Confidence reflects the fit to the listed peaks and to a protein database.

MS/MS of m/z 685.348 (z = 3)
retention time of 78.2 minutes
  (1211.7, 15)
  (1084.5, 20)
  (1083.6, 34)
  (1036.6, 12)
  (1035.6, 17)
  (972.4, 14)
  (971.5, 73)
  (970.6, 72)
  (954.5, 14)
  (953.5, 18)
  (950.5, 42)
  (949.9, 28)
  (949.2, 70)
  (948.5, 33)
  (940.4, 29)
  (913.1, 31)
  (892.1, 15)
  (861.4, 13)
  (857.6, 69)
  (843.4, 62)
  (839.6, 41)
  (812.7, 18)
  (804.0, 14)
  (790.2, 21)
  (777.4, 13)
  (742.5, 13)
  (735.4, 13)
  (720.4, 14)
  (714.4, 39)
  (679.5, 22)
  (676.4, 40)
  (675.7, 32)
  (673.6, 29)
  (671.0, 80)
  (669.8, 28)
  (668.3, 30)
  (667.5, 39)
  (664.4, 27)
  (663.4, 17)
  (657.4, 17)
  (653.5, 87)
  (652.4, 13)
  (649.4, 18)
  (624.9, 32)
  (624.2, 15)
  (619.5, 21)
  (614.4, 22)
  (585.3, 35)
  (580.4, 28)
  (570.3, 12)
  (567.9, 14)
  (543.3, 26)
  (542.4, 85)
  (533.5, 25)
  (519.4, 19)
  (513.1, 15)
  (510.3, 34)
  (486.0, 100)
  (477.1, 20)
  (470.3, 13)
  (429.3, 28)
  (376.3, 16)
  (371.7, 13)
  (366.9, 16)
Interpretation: [+229.1629]-AIEQADLLQEEDES[-18.0106]PR
Conf.: very low, 35%
Other possibilities: [+229.1629]-AIEQADLLQEEDE[-18.0106]SPR (very low, 30%); [+229.1629]-AIEQADLLQEED[-18.0106]ESPR (very low, 25%)
Organism: Homo sapiens
Matched peaks (top candidate):
  (1211.7, 15) "b9"
  (1084.5, 20) "n/a"
  (1083.6, 34) "b8"
  (1036.6, 12) "n/a"
  (1035.6, 17) "n/a"
  (972.4, 14) "y8 13C"
  (971.5, 73) "y8"
  (970.6, 72) "b7"
  (954.5, 14) "n/a"
  (953.5, 18) "n/a"
  (950.5, 42) "n/a"
  (949.9, 28) "n/a"
  (949.2, 70) "n/a"
  (948.5, 33) "n/a"
  (940.4, 29) "n/a"
  (913.1, 31) "n/a"
  (892.1, 15) "b14^2"
  (861.4, 13) "n/a"
  (857.6, 69) "b13^2 or b6"
  (843.4, 62) "y7"
  (839.6, 41) "b6-H2O"
  (812.7, 18) "n/a"
  (804.0, 14) "n/a"
  (790.2, 21) "n/a"
  (777.4, 13) "n/a"
  (742.5, 13) "b5"
  (735.4, 13) "b11^2"
  (720.4, 14) "n/a"
  (714.4, 39) "y6"
  (679.5, 22) "precursor-H2O^3"
  (676.4, 40) "n/a"
  (675.7, 32) "n/a"
  (673.6, 29) "n/a"
  (671.0, 80) "b10^2"
  (669.8, 28) "n/a"
  (668.3, 30) "n/a"
  (667.5, 39) "n/a"
  (664.4, 27) "n/a"
  (663.4, 17) "n/a"
  (657.4, 17) "n/a"
  (653.5, 87) "n/a"
  (652.4, 13) "n/a"
  (649.4, 18) "n/a"
  (624.9, 32) "n/a"
  (624.2, 15) "n/a"
  (619.5, 21) "n/a"
  (614.4, 22) "n/a"
  (585.3, 35) "y5"
  (580.4, 28) "n/a"
  (570.3, 12) "n/a"
  (567.9, 14) "n/a"
  (543.3, 26) "n/a"
  (542.4, 85) "b8^2"
  (533.5, 25) "b8-H2O^2"
  (519.4, 19) "n/a"
  (513.1, 15) "n/a"
  (510.3, 34) "n/a"
  (486.0, 100) "y8^2 or b7^2"
  (477.1, 20) "n/a"
  (470.3, 13) "y4"
  (429.3, 28) "n/a"
  (376.3, 16) "n/a"
  (371.7, 13) "n/a"
  (366.9, 16) "n/a"

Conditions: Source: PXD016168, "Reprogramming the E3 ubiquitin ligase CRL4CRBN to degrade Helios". Derived from Homo sapiens. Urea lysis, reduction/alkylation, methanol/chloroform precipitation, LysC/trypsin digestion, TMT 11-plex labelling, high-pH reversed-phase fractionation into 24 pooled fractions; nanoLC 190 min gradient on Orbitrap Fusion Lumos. Sample details: run type: fraction series; strain: Jurkat; material: cells; health: T-cell acute lymphoblastic leukemia cell line; time: 4 hours; tmt channels: vehicle (DMSO) x3, ALV1 1 µM, ALV2 1 µM; fraction: 11. Digest: trypsin. Spectra from Orbitrap Fusion Lumos, fragmentation method CID. Expect fragment mass errors of up to 0.5 m/z.